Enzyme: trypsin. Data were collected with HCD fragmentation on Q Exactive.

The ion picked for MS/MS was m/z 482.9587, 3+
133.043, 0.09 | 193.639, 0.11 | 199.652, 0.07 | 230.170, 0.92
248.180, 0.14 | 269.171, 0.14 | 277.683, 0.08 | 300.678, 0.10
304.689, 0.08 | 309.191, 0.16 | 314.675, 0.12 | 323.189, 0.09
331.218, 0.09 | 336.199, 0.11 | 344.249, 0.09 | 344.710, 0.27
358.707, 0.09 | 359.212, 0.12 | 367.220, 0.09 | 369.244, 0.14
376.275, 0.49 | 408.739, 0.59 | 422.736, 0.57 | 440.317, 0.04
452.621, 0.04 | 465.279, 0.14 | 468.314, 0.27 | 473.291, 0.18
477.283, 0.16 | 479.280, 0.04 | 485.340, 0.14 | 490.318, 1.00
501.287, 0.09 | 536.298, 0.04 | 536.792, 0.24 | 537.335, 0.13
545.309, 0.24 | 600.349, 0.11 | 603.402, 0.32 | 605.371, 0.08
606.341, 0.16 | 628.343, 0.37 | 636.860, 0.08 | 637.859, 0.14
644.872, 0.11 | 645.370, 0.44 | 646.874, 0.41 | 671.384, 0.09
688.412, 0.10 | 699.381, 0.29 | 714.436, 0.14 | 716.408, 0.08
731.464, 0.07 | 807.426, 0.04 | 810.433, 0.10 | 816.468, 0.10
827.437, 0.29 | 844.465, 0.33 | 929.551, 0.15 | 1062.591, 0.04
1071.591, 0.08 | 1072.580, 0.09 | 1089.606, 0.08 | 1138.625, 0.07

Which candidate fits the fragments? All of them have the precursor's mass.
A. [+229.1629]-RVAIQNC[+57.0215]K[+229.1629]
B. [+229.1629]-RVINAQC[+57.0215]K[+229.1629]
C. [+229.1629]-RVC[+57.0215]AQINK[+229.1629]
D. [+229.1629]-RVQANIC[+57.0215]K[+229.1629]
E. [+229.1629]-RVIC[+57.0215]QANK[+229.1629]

C fits best. For the b and y ions, the match counts are 5 for A, 5 for B, 15 for C, 5 for D and 7 for E.

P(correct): 99%
Marked peaks: 133.043: immonium C(cam); 193.639: b1^2+; 230.170: tag ion; 314.675: b3-NH3^2+; 323.189: b3^2+; 358.707: b4^2+; 376.275: y1; 422.736: b5^2+; 468.314: b2-NH3; 473.291: y2-NH3; 477.283: prec-NH3^3+; 479.280: b6^2+; 485.340: b2; 490.318: y2; 536.298: b7^2+; 603.402: y3; 628.343: b3-NH3; 645.370: b3; 688.412: a4; 699.381: b4-NH3; 714.436: y4-NH3; 716.408: b4; 731.464: y4; 816.468: a5; 827.437: b5-NH3; 844.465: b5; 1071.591: b7